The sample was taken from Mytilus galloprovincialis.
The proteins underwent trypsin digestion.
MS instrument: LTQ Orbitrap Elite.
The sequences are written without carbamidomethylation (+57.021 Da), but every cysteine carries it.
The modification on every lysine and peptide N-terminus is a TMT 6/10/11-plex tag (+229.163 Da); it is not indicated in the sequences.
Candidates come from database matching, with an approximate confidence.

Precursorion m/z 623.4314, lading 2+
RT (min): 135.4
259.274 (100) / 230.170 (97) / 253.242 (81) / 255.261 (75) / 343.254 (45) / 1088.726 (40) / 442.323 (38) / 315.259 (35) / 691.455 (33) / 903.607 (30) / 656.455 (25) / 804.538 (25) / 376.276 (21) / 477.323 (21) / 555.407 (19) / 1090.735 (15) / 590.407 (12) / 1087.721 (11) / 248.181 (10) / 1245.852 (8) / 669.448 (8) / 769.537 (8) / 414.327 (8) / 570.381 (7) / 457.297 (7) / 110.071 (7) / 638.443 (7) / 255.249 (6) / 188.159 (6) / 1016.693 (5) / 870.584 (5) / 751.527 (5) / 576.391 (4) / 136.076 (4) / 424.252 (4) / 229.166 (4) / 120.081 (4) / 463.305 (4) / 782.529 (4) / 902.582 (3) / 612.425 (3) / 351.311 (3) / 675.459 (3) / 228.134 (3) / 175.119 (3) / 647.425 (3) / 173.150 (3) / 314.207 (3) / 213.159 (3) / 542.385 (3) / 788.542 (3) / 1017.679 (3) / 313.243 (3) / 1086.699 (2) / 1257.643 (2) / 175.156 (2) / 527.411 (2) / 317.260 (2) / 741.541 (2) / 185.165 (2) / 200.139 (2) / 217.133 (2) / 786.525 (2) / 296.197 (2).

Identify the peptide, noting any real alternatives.
IVITITK (very high, 99%)

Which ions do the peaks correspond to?
230.170 whole tag
343.254 b1
442.323 b2
315.259 a1
691.455 y4
903.607 y6
656.455 b4
804.538 y5
376.276 y1
477.323 y2
555.407 b3
590.407 y3
1245.852 prec
769.537 b5
414.327 a2
638.443 b4-H2O
870.584 b6
751.527 b5-H2O
314.207 int. VIT
527.411 a3
741.541 a5
786.525 y5-H2O
296.197 int. VIT-H2O